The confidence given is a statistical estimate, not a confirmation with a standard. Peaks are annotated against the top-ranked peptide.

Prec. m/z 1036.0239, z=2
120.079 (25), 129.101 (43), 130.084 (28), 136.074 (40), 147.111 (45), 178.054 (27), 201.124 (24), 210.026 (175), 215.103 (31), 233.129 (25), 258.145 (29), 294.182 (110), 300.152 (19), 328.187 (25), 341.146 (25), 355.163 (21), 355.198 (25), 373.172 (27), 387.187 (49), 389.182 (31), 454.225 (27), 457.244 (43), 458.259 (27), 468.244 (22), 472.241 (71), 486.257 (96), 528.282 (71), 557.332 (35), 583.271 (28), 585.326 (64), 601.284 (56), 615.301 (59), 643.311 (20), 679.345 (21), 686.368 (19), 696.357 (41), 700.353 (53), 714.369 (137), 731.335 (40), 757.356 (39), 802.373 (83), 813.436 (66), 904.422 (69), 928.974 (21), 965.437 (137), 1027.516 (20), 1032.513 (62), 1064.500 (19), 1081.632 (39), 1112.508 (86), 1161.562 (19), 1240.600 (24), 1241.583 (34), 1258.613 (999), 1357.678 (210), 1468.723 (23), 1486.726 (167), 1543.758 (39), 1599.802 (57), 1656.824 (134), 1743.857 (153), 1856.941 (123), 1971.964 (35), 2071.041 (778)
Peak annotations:
mz,ion
147.111,y(1) +K
294.182,y(2) +F
457.244,y(3) +Y
528.282,y(4) +A
643.311,y(5) +D
757.356,y(6) +N
904.422,y(7) +F
1032.513,y(8) +K
1161.562,y(9) +E
1258.613,y(10) +P
1357.678,y(11) +V
679.345,y(11)²⁺
1486.726,y(12) +E
1599.802,y(13) +L
1656.824,y(14) +G
1743.857,y(15) +S
1856.941,y(16) +I
928.974,y(16)²⁺
1971.964,y(17) +D
215.103,b(2) +VD
328.187,b(3) +I
472.241,b(5) +SG
585.326,b(6) +L
714.369,b(7) +E
813.436,b(8) +V
1543.758,b(14)
130.084,y(1)-NH3
1240.600,y(10)-H2O
1241.583,y(10)-NH3
1468.723,y(12)-H2O
454.225,b(5)-H2O
696.357,b(7)-H2O
557.332,a(6)
686.368,a(7)
1027.516,precursor-NH3²⁺
2071.041,precursor
201.124,internal IS
258.145,internal EK
355.198,internal PEK
373.172,internal DISG
387.187,internal SGLE
731.335,internal PEKFND
120.079,immonium F
136.074,immonium Y
Candidate: VDISGLEVPEKFNDAYFK - almost certain, 99%
Modifications: none | Molecular formula: C96H143N21O30 | Calculated monoisotopic mass: 2070.0310 Da | Error: +1.1 ppm | Share of listed intensity explained: 79% | Bond coverage: 17 of 17 | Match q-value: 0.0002 | Order taken from the database: none

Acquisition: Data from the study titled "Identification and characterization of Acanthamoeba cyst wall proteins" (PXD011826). Material from Acanthamoeba castellanii str. Neff was analysed. The sample: strain: Neff; material: purified mature cyst walls. Proteins were digested with trypsin.